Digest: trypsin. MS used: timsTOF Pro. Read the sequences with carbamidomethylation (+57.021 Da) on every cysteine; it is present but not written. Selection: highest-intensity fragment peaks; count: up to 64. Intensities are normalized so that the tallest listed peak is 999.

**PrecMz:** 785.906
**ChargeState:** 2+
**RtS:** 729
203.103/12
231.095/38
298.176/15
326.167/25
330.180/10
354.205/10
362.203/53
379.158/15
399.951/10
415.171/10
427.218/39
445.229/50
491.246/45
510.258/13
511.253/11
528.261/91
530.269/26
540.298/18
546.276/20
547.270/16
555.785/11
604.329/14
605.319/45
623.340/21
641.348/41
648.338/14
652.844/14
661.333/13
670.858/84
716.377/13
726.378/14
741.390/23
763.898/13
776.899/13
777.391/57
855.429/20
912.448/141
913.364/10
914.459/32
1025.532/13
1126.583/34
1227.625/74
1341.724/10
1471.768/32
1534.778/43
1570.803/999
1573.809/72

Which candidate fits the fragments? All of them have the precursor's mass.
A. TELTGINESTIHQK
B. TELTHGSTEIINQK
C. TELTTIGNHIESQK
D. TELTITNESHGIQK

Answer: C
Matched fragment ions of the b and y series: 5 for A, 5 for B, 15 for C and 6 for D.

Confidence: secure
Fragment assignments:
mz,ion
1570.803,precursor
912.448,y8
528.261,b5-H2O
670.858,y12²⁺
1227.625,y11
777.391,precursor-NH3²⁺
362.203,y3
445.229,b4
491.246,y4
605.319,b11²⁺
641.348,b6-H2O
427.218,b4-H2O
231.095,b2
1126.583,y10
326.167,b3-H2O
741.390,y6
855.429,y7
546.276,b5
726.378,y13-H2O²⁺
604.329,y5
1025.532,y9
776.899,precursor-H2O²⁺
716.377,b7
203.103,a2